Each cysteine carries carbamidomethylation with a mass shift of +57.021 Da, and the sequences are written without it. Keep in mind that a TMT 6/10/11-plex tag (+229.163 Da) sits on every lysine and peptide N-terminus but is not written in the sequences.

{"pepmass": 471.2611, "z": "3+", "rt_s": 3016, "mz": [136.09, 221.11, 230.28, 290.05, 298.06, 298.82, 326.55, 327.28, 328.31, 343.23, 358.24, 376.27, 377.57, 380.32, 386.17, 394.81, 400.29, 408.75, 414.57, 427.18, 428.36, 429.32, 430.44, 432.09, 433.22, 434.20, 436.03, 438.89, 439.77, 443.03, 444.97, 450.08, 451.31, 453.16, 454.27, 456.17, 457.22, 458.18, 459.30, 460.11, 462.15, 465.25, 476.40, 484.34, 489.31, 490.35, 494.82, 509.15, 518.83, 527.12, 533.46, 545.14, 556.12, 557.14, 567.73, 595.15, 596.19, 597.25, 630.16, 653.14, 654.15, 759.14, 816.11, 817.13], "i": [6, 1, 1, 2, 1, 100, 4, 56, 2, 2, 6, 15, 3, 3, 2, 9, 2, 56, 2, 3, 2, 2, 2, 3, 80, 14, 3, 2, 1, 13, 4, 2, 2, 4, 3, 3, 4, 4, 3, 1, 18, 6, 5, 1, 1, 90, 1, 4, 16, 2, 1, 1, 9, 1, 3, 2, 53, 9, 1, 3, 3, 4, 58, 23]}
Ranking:
1. YYPYYGK: 95%
Modifications: only the fixed ones; Chemical formula: C65[13C]8H100N10[15N]2O16; Mass error: +1.8 ppm; Share of listed intensity explained: 72%; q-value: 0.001; Precursor neutral mass: 1410.761 Da; Order not shown by the fragments: Y1-Y2
Assigned peaks: immonium Y 136.09, y3^2 298.82, y1 376.27, y4^2 380.32, b4^2 408.75, y2 433.22, y2 isotope 434.20, b5^2 490.35, b6^2 518.83, b2 556.12, b2 isotope 557.14, y3 596.19, y3 isotope 597.25, b3 653.14, y4 759.14, b4 816.11, b4 isotope 817.13

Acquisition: The sample was obtained from Mus musculus. The proteins underwent trypsin digestion. Fragmentation: CID. Fragment tolerance: 0.5 m/z.